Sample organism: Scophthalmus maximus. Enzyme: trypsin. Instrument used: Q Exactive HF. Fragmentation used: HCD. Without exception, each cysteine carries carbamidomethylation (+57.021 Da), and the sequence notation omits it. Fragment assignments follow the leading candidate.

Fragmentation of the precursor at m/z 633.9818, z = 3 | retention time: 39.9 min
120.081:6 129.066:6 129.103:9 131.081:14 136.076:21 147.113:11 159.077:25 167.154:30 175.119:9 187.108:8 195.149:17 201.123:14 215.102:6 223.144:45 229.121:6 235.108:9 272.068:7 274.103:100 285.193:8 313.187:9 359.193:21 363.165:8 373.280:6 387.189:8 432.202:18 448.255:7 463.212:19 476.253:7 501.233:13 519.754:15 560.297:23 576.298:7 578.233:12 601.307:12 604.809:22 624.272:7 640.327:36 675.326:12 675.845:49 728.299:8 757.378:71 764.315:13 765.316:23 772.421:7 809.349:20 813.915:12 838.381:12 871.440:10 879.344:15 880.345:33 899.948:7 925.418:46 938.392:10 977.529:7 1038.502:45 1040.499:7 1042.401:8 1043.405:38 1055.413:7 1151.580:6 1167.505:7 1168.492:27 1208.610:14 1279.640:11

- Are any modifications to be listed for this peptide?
  No modification to report.

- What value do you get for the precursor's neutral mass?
  The neutral mass is 1898.924 Da, from (m/z − 1.00728) × 3.

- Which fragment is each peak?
  internal AG = 129.066 | a2 = 131.081 | Imm-Y = 136.076 | b2 = 159.077 | y1 = 175.119 | internal LS = 201.123 | internal YA = 235.108 | b3 = 274.103 | internal AAGI = 313.187 | a4 = 359.193 | internal YAAG = 363.165 | b4 = 387.189 | y3 = 432.202 | y7(2+) = 463.212 | y8(2+) = 519.754 | y4 = 560.297 | y9(2+) = 576.298 | y10(2+) = 604.809 | y11(2+) = 640.327 | y5 = 675.326 | y12(2+) = 675.845 | y13(2+) = 757.378 | y14(2+) = 813.915 | y6 = 838.381 | y15(2+) = 871.440 | y16(2+) = 899.948 | y7 = 925.418 | y8 = 1038.502 | y9 = 1151.580 | y10 = 1208.610 | y11 = 1279.640

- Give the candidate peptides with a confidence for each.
  TGDIYAAGILSYDKPCR
Confidence: 99%
Other candidates: none found

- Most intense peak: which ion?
  m/z 274.103 is labelled b3, which refers to the first 3 residues (TGD), charge 1+.